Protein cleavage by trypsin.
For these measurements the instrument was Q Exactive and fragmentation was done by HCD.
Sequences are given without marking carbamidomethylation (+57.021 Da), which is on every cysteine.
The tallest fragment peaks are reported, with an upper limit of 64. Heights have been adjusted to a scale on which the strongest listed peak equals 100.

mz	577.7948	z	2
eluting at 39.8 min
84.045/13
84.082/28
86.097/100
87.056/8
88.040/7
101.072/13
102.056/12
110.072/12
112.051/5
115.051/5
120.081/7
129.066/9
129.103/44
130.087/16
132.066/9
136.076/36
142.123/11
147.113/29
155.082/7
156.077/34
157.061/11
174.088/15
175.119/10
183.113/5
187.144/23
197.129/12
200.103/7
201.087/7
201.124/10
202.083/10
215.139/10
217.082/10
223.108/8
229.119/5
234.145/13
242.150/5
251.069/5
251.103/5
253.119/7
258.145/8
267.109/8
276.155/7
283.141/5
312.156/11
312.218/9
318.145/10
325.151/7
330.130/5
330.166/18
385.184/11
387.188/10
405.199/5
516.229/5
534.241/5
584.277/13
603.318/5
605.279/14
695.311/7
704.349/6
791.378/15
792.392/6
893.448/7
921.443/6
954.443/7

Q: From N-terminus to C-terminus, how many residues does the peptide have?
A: The peptide is 10 residues long.

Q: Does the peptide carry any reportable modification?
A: No reportable modification.

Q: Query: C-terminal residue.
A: H (histidine).

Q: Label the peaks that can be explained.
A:
* 156.08 = y1 +H
* 385.18 = y3 +TQ
* 584.28 = y5 +AQ
* 215.14 = b2 +IT
* 330.17 = b3 +D
* 267.11 = y2-17
* 695.31 = y6-17
* 197.13 = b2-18
* 312.16 = b3-18
* 187.14 = a2
* 84.05 = imm. Q-17
* 86.10 = imm. L/I
* 88.04 = imm. D
* 101.07 = imm. Q
* 110.07 = imm. H

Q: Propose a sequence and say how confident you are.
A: ITDLQAQTQH
How sure: secure

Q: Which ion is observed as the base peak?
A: The ion observed at m/z 86.097 is imm. L/I. It represents the immonium ion of leucine or isoleucine.

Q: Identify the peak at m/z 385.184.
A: Ion: y3. m/z: 385.184. Corresponds to the last 3 residues (TQH), charge 1+.